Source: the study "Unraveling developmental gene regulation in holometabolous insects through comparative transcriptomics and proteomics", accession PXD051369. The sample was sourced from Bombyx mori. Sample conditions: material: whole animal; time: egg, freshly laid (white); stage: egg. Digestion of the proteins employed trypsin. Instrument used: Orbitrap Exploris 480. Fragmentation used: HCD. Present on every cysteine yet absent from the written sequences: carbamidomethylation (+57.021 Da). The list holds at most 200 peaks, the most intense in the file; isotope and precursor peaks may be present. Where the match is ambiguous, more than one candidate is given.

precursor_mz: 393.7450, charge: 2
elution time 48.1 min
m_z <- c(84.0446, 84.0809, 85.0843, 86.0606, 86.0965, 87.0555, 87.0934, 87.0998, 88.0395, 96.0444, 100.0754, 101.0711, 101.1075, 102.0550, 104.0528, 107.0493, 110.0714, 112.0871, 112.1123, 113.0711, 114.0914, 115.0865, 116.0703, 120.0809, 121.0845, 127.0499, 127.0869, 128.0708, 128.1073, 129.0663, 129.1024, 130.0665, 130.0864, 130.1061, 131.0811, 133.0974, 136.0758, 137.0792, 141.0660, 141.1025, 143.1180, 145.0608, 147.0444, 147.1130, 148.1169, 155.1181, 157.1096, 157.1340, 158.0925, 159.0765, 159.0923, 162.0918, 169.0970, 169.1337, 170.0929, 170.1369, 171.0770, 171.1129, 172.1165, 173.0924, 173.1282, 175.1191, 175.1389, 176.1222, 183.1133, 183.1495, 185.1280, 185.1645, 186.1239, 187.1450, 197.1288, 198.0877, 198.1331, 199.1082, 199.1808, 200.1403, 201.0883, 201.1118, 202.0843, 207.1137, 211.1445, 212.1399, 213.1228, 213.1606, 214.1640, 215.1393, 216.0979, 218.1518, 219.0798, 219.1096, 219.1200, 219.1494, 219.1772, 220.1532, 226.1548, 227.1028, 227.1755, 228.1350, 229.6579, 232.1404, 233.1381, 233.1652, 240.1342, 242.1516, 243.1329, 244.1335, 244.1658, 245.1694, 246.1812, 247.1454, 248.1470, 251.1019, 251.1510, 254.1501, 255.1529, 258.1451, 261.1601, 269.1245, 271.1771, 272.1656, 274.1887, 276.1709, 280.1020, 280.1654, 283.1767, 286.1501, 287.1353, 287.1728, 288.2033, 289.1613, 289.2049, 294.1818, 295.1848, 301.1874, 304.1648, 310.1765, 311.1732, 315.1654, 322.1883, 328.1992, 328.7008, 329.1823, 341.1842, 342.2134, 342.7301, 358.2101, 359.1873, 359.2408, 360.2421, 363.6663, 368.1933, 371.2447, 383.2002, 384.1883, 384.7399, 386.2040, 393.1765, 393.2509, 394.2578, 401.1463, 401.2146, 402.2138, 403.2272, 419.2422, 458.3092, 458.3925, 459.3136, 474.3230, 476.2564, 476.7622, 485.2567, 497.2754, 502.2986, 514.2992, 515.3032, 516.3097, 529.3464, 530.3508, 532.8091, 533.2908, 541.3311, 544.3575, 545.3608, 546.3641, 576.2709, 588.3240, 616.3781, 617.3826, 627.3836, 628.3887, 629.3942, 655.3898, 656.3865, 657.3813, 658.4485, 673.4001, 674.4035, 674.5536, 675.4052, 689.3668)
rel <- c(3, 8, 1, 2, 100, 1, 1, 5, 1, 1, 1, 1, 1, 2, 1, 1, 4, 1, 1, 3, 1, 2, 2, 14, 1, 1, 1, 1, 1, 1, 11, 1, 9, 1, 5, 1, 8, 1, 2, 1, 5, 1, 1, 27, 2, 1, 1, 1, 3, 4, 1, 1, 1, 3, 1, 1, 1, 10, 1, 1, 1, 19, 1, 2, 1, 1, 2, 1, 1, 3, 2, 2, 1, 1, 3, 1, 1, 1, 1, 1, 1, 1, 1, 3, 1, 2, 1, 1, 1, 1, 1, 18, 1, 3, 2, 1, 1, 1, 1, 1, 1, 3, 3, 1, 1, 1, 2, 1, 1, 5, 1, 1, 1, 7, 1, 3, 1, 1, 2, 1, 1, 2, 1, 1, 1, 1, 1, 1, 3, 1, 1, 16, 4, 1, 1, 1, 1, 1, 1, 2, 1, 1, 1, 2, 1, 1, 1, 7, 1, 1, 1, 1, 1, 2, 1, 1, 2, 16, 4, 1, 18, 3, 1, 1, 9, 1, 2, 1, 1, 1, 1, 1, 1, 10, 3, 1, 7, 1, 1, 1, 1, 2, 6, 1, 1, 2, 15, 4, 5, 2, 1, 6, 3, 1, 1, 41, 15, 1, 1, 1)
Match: IGSAVALR (confidence 99%)
Modified residues: none | Molecular formula: C34H63N11O10 | Monoisotopic mass: 785.4759 Da | Matched intensity: 47% | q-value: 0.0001 | Residues the ladder does not order: none
Assigned peaks: 86.0965 imm(L/I), 673.4001 y7, 175.1191 y1, 674.4035 y7 iso1, 616.3781 y6, 171.1129 b2, 458.3092 y4, 529.3464 y5, 359.2408 y3, 655.3898 y7-H2O, 131.0811 internal SA-CO, 87.0998 imm(L/I) iso1, 143.1180 a2, 617.3826 y6 iso1, 159.0765 internal SA, 240.1342 b3-H2O, 158.0925 y1-NH3, 258.1451 b3, 288.2033 y2, 271.1771 y2-NH3, 459.3136 y4 iso1, 328.1992 y7-H2O^2, 141.0660 internal SA-H2O, 198.0877 internal GSA-H2O, 342.2134 y3-NH3, 176.1222 y1 iso1, 185.1280 internal AL, 112.0871 imm(R-NH3), 329.1823 b4, 675.4052 y7 iso2, 360.2421 y3 iso1, 530.3508 y5 iso1, 172.1165 b2 iso1, 157.1340 internal AL-CO, 216.0979 internal GSA, 315.1654 internal GSAV, 145.0608 internal GS, 328.7008 y7-H2O^2 iso1, 301.1874 a4, 384.7399 precursor-H2O^2, 157.1096 y1-H2O, 127.0499 internal GS-H2O, 242.1516 internal AVA, 229.6579 y4^2, 289.2049 y2 iso1, 311.1732 b4-H2O